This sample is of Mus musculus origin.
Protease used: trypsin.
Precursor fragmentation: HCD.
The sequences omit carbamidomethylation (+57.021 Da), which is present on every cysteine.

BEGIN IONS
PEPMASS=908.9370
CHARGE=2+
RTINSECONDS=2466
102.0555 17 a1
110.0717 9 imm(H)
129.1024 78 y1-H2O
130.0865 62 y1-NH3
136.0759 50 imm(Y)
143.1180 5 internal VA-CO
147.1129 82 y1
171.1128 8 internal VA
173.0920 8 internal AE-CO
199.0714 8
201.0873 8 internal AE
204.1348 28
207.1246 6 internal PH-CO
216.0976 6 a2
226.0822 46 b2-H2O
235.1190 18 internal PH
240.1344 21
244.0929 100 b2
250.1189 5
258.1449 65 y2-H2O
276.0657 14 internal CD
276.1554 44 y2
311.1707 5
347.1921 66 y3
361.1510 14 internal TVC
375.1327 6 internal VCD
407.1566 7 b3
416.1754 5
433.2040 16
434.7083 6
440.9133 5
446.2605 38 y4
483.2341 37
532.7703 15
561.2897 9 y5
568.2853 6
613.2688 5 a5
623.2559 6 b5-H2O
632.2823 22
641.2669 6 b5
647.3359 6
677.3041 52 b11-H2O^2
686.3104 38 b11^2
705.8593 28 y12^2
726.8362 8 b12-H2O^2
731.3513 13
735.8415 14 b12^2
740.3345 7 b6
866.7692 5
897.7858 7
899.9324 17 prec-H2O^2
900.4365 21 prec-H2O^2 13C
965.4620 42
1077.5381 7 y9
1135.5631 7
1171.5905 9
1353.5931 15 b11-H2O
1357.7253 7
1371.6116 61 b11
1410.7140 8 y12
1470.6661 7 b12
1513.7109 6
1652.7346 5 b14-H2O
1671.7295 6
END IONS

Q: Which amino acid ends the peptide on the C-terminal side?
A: Lysine [K].

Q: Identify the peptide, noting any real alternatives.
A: ENYPHVRTVCDVAEK (confidence 99%)

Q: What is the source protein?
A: Perilipin-3 (Plin3, Q9DBG5), residues 51 to 65.